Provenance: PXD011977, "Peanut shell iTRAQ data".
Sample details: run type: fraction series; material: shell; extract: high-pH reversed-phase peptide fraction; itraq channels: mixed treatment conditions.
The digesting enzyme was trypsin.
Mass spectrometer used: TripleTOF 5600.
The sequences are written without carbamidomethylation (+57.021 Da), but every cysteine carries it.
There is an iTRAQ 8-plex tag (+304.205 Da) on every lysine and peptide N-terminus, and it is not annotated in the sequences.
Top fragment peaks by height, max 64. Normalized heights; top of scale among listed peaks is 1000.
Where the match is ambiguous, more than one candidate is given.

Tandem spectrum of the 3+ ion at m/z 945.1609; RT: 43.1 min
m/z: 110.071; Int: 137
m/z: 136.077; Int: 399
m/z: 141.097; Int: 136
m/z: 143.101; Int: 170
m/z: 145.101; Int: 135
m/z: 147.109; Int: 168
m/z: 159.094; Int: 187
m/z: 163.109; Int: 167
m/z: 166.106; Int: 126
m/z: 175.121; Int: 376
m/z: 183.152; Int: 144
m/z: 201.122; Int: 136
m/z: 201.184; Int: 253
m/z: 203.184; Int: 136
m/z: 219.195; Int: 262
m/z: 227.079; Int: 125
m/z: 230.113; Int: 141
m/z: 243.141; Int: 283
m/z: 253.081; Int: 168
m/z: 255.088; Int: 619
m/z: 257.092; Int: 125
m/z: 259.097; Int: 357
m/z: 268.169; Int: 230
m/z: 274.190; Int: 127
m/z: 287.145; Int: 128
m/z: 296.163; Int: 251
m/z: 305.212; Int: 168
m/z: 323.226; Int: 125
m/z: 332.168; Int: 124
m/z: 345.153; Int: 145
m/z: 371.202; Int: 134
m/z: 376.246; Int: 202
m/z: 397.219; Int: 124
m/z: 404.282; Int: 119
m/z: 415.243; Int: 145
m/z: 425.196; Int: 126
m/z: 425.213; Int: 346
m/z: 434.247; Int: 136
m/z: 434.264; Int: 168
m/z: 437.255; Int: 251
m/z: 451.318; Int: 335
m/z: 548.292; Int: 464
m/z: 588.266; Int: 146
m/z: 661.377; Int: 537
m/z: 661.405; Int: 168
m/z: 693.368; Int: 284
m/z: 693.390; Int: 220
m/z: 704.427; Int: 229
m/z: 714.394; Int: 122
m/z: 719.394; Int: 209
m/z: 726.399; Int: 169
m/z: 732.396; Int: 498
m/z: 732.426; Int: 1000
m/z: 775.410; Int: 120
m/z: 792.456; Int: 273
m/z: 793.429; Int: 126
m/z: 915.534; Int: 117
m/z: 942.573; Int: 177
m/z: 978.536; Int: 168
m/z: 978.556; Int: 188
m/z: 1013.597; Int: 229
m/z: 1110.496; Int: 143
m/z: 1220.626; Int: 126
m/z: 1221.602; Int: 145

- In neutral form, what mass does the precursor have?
  It comes to 2832.461 Da, via (m/z − 1.00728) × 3.

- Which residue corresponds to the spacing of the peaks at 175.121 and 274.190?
  The spacing comes out at 99.069. That corresponds to valine (V), residue mass 99.068.

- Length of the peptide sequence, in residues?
  22 residues long.

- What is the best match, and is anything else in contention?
  ENLAPLAATQDNANQWVQQYVR, firm, 99%

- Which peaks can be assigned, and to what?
  136.08 = immonium Y | 159.09 = immonium W | 175.12 = y(1) | 274.19 = y(2) | 434.25 = b(1) | 437.26 = y(3) | 548.29 = b(2) | 661.38 = b(3) | 693.37 = y(5) | 704.43 = a(4) | 732.43 = b(4) | 775.41 = y(6)-NH3 | 792.46 = y(6) | 942.57 = b(6) | 978.54 = y(7) | 1013.60 = b(7) | 1220.63 = y(9)

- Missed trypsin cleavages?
  There are none.

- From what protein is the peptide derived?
  glucan endo-1,3-beta-D-glucosidase (Ahy_A06g026829, A0A445CLR4), residues 62 to 83.

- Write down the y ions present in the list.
  y1, y2, y3, y5, y6, y7 and y9.